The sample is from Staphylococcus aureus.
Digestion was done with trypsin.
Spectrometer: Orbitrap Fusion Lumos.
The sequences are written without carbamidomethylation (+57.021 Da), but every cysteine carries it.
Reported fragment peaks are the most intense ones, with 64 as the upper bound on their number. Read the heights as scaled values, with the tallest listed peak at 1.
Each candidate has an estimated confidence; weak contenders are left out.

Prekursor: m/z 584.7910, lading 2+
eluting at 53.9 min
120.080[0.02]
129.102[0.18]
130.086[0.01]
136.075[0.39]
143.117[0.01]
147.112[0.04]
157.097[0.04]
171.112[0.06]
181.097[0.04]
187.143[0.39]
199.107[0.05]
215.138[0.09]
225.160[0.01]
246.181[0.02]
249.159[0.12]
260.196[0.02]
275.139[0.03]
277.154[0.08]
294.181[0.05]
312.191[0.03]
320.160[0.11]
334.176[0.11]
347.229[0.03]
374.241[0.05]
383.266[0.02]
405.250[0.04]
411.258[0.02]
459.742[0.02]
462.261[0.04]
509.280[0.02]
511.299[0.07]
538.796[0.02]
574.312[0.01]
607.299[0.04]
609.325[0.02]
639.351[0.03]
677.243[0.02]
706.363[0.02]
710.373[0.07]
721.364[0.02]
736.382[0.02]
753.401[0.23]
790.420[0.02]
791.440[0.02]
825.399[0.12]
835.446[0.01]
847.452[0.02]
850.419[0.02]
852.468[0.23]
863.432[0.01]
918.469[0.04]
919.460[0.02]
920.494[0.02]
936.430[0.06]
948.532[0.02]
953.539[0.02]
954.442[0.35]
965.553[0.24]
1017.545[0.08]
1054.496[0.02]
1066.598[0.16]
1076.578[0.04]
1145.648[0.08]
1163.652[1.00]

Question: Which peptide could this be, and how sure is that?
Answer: TLEDTFDSIK
Est. probability: 0.99
Not ruled out: none in contention

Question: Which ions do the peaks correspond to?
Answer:
  120.08 imm F
  129.10 y1-H2O
  130.09 y1-NH3
  147.11 y1
  187.14 a2
  215.14 b2
  260.20 y2
  347.23 y3
  462.26 y4
  609.33 y5
  710.37 y6
  825.40 y7
  936.43 y8-H2O
  954.44 y8
Probable second peptide in the scan: GVYLGVPTLVNQHGAVK/3 at m/z 584.67, with b2 157.10, y2 246.18, b3 320.16, y4 374.24, y5 511.30, y7 753.40, y8 852.47, y9 965.55, y10 1066.60, y11 1163.65